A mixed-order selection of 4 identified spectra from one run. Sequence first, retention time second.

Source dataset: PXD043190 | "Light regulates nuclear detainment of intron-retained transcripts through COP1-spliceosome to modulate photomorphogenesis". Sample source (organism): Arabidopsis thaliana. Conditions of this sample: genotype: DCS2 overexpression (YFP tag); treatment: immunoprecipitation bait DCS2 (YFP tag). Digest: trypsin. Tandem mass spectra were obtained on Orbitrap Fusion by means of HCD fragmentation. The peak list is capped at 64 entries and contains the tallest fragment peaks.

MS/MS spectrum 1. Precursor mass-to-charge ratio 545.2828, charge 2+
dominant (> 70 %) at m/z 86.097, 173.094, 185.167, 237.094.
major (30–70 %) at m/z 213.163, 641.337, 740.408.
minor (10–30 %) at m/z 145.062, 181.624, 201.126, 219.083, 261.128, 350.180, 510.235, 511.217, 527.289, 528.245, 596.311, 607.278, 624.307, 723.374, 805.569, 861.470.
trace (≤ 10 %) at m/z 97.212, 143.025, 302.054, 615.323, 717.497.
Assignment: VIENANVIM[+15.9949]A (0.99)
Identified fragments: 237.09 -> y2; 350.18 -> y3; 213.16 -> b2; 527.29 -> b5; 641.34 -> b6; 740.41 -> b7; 173.09 -> y2-CH4SO; 219.08 -> y2-H2O; 624.31 -> b6-NH3; 723.37 -> b7-NH3; 185.17 -> a2; 86.10 -> immonium L/I
Eluted at 57.6 min

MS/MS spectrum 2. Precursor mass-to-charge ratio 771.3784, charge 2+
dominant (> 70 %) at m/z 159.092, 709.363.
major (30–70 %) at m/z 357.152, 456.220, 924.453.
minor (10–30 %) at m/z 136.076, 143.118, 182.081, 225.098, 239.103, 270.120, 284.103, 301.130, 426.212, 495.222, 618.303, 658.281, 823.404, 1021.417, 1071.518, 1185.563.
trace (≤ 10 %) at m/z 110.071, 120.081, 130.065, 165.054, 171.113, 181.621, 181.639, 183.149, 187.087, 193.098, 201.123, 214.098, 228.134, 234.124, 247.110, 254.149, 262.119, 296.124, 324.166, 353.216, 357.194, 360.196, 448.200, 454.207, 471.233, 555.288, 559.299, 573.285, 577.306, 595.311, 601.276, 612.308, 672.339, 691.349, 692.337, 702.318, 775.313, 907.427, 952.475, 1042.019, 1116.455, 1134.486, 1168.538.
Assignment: GIWNFTNPGVVSHN (0.99)
Identified fragments: 270.12 -> y2; 357.15 -> y3; 456.22 -> y4; 555.29 -> y5; 612.31 -> y6; 709.36 -> y7; 823.40 -> y8; 924.45 -> y9; 1071.52 -> y10; 1185.56 -> y11; 171.11 -> b2; 357.19 -> b3; 471.23 -> b4; 618.30 -> b5; 691.35 -> y7-H2O; 692.34 -> y7-NH3; 907.43 -> y9-NH3; 1168.54 -> y11-NH3; 454.21 -> b4-NH3; 601.28 -> b5-NH3; 702.32 -> b6-NH3; 143.12 -> a2; 225.10 -> internal-SH; 234.12 -> internal-NF-CO; 254.15 -> internal-PGV; 262.12 -> internal-NF; 301.13 -> internal-WN; 324.17 -> internal-VSH; 353.22 -> internal-PGVV; 448.20 -> internal-WNF; 577.31 -> internal-PGVVSH; 110.07 -> immonium H; 120.08 -> immonium F; 159.09 -> immonium W
Eluted at 90.1 min

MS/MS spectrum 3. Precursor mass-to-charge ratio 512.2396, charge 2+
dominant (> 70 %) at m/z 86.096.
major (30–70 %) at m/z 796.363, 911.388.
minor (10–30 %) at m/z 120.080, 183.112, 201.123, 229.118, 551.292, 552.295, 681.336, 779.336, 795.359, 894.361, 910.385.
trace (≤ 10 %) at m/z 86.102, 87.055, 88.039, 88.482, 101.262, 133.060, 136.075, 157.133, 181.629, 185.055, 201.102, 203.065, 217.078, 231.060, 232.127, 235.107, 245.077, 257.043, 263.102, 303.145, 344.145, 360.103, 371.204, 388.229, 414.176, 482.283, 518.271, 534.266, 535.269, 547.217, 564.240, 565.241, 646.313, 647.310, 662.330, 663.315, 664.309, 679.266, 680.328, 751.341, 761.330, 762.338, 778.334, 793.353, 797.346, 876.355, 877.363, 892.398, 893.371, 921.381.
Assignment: IDDEYRVN (0.99)
Identified fragments: 133.06 -> y1; 232.13 -> y2; 388.23 -> y3; 551.29 -> y4; 680.33 -> y5; 795.36 -> y6; 910.39 -> y7; 229.12 -> b2; 344.15 -> b3; 371.20 -> y3-NH3; 534.27 -> y4-NH3; 662.33 -> y5-H2O; 778.33 -> y6-NH3; 201.12 -> a2; 203.07 -> internal-DD-CO; 231.06 -> internal-DD; 245.08 -> internal-DE; 360.10 -> internal-DDE; 564.24 -> internal-DEYR; 86.10 -> immonium L/I; 87.06 -> immonium N; 88.04 -> immonium D; 136.08 -> immonium Y
Eluted at 30.5 min

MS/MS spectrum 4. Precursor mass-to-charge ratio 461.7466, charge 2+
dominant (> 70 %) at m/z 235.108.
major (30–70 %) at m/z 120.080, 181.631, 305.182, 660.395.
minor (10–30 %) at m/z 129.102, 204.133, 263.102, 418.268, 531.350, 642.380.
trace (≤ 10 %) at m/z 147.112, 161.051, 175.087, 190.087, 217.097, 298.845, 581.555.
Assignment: DFELLTGK (0.99)
Identified fragments: 147.11 -> y1; 204.13 -> y2; 305.18 -> y3; 418.27 -> y4; 531.35 -> y5; 660.40 -> y6; 263.10 -> b2; 129.10 -> y1-H2O; 642.38 -> y6-H2O; 235.11 -> a2; 120.08 -> immonium F
Eluted at 73.1 min